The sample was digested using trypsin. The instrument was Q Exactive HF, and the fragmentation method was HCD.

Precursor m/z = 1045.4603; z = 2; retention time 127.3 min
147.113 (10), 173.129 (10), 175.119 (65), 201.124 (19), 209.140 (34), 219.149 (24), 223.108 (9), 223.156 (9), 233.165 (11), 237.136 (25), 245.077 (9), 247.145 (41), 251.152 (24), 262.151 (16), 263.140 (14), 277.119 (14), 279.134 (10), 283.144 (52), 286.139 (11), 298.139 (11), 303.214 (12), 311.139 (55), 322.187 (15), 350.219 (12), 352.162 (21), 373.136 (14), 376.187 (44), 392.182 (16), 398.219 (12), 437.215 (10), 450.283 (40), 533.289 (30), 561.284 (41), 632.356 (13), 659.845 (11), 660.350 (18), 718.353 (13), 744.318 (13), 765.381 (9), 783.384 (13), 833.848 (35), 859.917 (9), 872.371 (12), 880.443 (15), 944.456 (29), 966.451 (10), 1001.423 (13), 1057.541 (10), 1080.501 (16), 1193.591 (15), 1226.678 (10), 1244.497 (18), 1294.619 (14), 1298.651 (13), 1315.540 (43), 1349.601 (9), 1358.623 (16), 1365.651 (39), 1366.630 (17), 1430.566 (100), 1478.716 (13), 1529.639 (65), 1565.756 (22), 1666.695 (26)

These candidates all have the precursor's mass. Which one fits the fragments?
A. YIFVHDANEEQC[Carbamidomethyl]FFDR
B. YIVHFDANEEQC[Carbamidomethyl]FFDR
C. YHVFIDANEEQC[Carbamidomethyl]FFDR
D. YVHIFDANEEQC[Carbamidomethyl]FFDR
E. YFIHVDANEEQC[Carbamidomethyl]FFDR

YFIHVDANEEQC[Carbamidomethyl]FFDR, option E.

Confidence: 99%
Peak labels: {"y1": 175.119, "y3": 437.215, "y5": 744.318, "y6": 872.371, "y7": 1001.423, "y9": 1244.497, "y10": 1315.540, "y11": 1430.566, "y12": 1529.639, "y13": 1666.695, "y13(2+)": 833.848, "b2": 311.139, "b4": 561.284, "b5": 660.350, "a2": 283.144, "a4": 533.289, "a5": 632.356, "internal HV-28": 209.140, "internal IH-28": 223.156, "internal HV": 237.136, "internal IH": 251.152, "internal VDA": 286.139, "internal IHV": 350.219, "internal HVD": 352.162, "internal NEE": 373.136, "internal FIH": 398.219}